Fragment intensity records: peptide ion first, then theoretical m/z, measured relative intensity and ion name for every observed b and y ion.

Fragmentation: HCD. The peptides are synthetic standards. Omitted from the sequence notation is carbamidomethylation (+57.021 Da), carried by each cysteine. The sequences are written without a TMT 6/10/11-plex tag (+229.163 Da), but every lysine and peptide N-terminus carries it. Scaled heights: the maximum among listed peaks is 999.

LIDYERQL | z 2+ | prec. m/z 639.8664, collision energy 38
132.102	50	y1
260.160	50	y2
343.254	420	b1
416.262	240	y3
456.338	180	b2
510.290	370	b6^2+
545.304	40	y4
571.365	999	b3
574.319	60	b7^2+
708.367	629	y5
734.429	240	b4
823.394	150	y6
863.471	240	b5
936.479	170	y7

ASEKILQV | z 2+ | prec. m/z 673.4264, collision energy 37
246.145	60	y2
301.207	220	b1
359.229	20	y3
388.239	90	b2
437.774	390	b4^2+
479.810	30	y6^2+
494.316	789	b5^2+
517.282	170	b3
550.858	999	b6^2+
614.887	939	b7^2+
829.571	80	y5
874.540	60	b4
958.613	30	y6
987.624	60	b5
1045.646	130	y7
1100.708	50	b6

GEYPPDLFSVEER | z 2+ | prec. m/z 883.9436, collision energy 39
175.119	430	y1
287.192	210	b1
304.162	430	y2
416.234	999	b2
433.204	40	y3
532.273	40	y4
546.272	10	y9^2+
579.298	749	b3
594.798	70	y10^2+
619.305	80	y5
676.350	100	b4
766.373	80	y6
879.457	709	y7
888.430	519	b6
994.484	70	y8
1001.514	170	b7
1091.537	160	y9
1148.583	40	b8
1188.589	440	y10
1235.615	40	b9
1334.683	30	b10
1351.653	160	y11
1463.726	30	b11
1480.695	30	y12
1592.768	40	b12

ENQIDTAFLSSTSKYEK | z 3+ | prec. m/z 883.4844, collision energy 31
359.213	285	b1
376.276	999	y1
473.256	107	b2
505.318	143	y2
556.839	214	y5^2+
601.314	285	b3
607.363	143	y6^2+
650.879	143	y7^2+
668.382	321	y3
694.395	428	y8^2+
714.398	250	b4
750.937	214	y9^2+
824.472	285	y10^2+
859.990	178	y11^2+
910.514	892	y12^2+
930.473	178	b6
968.027	357	y13^2+
991.036	250	b14^2+
1001.510	464	b7
1024.569	250	y14^2+
1072.567	285	b15^2+
1088.599	178	y15^2+
1112.672	143	y5
1137.089	500	b16^2+
1145.620	464	y16^2+
1148.578	392	b8
1261.663	250	b9
1387.783	357	y8
1500.867	143	y9